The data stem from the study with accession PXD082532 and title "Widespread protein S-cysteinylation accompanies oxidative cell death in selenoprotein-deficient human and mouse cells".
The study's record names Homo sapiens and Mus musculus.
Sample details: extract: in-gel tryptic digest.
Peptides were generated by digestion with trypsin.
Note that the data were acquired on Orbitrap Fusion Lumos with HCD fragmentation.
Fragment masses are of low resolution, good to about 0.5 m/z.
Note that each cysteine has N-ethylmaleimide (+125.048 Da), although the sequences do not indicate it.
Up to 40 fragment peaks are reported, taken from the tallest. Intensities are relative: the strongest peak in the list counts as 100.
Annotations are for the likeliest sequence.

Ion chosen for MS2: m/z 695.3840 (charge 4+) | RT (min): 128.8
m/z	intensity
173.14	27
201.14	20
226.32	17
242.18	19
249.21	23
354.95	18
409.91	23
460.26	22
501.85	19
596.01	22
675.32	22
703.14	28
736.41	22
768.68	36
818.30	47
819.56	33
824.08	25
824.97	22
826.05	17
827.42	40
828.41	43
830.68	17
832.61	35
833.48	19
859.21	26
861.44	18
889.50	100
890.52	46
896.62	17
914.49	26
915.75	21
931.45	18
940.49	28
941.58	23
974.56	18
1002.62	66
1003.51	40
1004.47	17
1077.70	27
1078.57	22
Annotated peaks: y8 at 827.42; y9 +L at 940.49; y10 +H at 1077.70; y11^2 +I at 596.01; y13^2 +IT at 703.14; y14^2 +M at 768.68; y15^2 +Q at 832.61; b7 at 818.30; b7^2 at 409.91; b9 +AL at 1002.62; b9^2 at 501.85; a8 at 861.44; a9 at 974.56; b8 or y16^2 at 889.50; b9+i at 1003.51; y10+i at 1078.57
Top hit: RWLPAGDALLQMITIHLPSPVTAQK with a sodium ion in place of a proton (+21.982 Da) (unlocalised)
Confidence: toss-up, 40%